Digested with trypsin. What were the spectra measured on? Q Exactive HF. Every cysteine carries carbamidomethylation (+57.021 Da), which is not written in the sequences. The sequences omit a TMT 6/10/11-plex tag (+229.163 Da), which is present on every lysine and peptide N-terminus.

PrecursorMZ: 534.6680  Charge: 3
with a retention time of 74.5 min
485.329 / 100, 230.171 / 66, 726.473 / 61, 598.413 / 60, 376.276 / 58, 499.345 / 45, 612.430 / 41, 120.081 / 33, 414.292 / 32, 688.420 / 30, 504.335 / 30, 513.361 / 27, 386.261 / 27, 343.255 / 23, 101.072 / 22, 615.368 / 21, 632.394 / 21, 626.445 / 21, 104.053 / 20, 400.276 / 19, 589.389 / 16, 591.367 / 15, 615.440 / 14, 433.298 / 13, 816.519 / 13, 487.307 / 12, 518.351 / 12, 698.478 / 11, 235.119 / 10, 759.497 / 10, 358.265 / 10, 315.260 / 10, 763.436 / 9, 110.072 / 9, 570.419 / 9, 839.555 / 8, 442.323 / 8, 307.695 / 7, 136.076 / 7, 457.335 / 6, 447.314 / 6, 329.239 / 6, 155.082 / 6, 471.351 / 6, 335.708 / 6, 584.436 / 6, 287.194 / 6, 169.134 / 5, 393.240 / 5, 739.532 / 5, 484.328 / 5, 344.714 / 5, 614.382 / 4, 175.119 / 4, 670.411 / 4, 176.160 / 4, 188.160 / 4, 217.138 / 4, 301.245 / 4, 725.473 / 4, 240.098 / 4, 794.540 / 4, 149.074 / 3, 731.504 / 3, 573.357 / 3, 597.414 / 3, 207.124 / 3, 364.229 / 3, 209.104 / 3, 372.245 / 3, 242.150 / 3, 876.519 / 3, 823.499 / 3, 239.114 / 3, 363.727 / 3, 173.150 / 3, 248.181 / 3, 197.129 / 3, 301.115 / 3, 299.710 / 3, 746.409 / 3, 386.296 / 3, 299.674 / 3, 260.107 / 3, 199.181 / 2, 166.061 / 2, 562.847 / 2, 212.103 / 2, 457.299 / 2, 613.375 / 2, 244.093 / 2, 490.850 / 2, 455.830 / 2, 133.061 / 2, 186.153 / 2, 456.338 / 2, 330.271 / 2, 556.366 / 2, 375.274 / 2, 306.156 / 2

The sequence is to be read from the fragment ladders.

Neutral mass 1600.982 Da (precursor m/z 534.6680, 3+).

y fragments, read from the C-terminus, starting with one water and one proton (19.018):
y1 376.276: +357.258 = K(+229.16)
y2 504.335: +128.059 = Q
y3 632.394: +128.059 = Q
y4 763.436: +131.042 = M
y5 876.519: +113.083 = L/I
MH+ exceeds the last y ion by 725.47, corresponding to residues not identified by this step

Reading from the N-terminal end, the b series starts at a proton (1.007):
b1 343.255: +342.248 = L/I with the terminal +229.16
b2 414.292: +71.037 = A
b3 485.329: +71.037 = A
b4 598.413: +113.084 = L/I
b5 726.473: +128.060 = Q
b6 839.555: +113.082 = L/I

The matching peptide is LAALQLMQQK; 1600.974 Da is its calculated mass. Caveat: nothing in these steps tells L from I.

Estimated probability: 0.99
Assigned peaks: 485.329 -> b3 | 230.171 -> whole tag | 726.473 -> b5 | 598.413 -> b4 | 376.276 -> y1 | 414.292 -> b2 | 504.335 -> y2 | 343.255 -> b1 | 101.072 -> Imm-Q | 615.368 -> y3-NH3 | 632.394 -> y3 | 104.053 -> Imm-M | 487.307 -> y2-NH3 | 698.478 -> a5 | 358.265 -> y1-H2O | 315.260 -> a1 | 763.436 -> y4 | 570.419 -> a4 | 839.555 -> b6 | 457.335 -> a3 | 614.382 -> y3-H2O | 242.150 -> internal LQ | 876.519 -> y5 | 746.409 -> y4-NH3 | 386.296 -> a2 | 260.107 -> internal MQ